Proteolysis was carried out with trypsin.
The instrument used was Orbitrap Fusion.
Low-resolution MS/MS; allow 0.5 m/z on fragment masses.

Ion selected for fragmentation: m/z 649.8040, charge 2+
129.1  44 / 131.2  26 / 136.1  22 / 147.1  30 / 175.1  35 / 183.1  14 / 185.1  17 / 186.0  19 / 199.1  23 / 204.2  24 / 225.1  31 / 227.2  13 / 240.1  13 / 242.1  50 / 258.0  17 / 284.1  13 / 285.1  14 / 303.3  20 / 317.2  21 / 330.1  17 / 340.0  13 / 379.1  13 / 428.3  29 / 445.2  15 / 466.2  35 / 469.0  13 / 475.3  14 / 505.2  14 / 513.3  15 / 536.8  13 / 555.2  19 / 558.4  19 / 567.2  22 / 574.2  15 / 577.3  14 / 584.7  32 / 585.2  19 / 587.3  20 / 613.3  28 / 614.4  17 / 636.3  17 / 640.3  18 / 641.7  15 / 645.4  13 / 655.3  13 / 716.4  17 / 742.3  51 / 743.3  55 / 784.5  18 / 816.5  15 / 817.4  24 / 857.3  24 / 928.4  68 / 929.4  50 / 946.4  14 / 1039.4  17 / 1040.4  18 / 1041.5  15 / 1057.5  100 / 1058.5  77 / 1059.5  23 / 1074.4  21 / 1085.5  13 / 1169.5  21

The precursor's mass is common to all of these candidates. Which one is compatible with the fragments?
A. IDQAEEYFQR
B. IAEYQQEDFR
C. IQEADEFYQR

C. Totals of matched b and y ions: 5 for A, 2 for B and 9 for C.

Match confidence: 0.99
Peak assignments: 175.1 -> y1 | 303.3 -> y2 | 466.2 -> y3 | 613.3 -> y4 | 742.3 -> y5 | 857.3 -> y6 | 928.4 -> y7 | 1057.5 -> y8 | 242.1 -> b2 | 285.1 -> y2-H2O | 1039.4 -> y8-H2O | 1040.4 -> y8-NH3 | 225.1 -> b2-NH3 | 136.1 -> Y immonium | 929.4 -> y7 iso1 | 1041.5 -> y8-NH3 iso1 | 1058.5 -> y8 iso1